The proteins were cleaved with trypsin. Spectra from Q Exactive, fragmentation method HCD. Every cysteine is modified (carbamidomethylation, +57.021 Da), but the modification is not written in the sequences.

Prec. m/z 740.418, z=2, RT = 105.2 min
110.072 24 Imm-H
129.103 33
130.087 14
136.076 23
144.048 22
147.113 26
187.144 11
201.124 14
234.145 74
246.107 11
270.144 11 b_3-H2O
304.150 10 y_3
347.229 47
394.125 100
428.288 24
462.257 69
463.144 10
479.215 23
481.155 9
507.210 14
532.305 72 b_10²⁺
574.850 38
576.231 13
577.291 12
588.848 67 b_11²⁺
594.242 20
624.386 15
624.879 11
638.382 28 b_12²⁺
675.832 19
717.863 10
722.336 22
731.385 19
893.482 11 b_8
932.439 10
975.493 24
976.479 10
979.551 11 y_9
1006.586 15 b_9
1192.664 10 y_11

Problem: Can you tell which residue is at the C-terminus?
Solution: Glutamate (E)

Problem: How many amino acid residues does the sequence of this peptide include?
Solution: 14 amino acid residues.

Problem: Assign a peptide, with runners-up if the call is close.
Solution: TSVNVVRHLGIVGE
Est. probability: 0.99